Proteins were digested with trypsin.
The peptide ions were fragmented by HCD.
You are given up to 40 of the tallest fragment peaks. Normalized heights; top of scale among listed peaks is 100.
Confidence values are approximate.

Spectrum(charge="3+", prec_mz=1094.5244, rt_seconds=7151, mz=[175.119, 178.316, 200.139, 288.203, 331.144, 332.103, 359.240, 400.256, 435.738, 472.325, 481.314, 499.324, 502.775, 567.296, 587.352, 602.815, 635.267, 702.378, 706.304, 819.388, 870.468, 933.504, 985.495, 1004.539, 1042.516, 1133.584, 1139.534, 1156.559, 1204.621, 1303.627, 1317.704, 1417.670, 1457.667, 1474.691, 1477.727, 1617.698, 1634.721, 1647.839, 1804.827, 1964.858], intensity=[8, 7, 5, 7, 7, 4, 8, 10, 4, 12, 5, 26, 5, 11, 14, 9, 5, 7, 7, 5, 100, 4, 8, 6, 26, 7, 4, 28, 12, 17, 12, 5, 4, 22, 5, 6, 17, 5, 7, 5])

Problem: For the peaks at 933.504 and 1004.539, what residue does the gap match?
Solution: The difference is 71.035, which corresponds to alanine (A), residue mass 71.037.

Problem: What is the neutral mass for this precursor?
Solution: M = (m/z − 1.00728) × 3 = 3280.551 Da.

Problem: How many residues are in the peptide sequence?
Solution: 31 amino acid residues.

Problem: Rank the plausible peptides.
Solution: {"VTAKVPSSYAEALC[Carbamidomethyl]GLC[Carbamidomethyl]GNFNGDPADDLALR": "99%"}

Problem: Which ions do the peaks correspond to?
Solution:
870.468: y8+
1156.559: y11+
1042.516: y10+
499.324: b5+
1474.691: y14+
1634.721: y15+
1303.627: y12+
587.352: y5+
472.325: y4+
1204.621: b12+
1317.704: b13+
567.296: b11++
400.256: b4+
602.815: b12++
985.495: y9+
359.240: y3+
175.119: y1+
702.378: y6+
1804.827: y17+
1133.584: b11+
331.144: internal LC[Carbamidomethyl]G
288.203: y2+
1004.539: b10+
1617.698: y15-NH3+
200.139: internal AK
1417.670: y13+
481.314: b5-H2O+
635.267: internal PSSYAE
1647.839: b16+
1964.858: y18+
1477.727: b14+
502.775: b10++
933.504: b9+
1457.667: y14-NH3+
332.103: internal C[Carbamidomethyl]GN
435.738: y8++

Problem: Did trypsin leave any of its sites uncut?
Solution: 1 missed: after K4.

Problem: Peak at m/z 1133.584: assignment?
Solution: m/z 1133.584, ion b11+, the first 11 residues (VTAKVPSSYAE), charge 1+.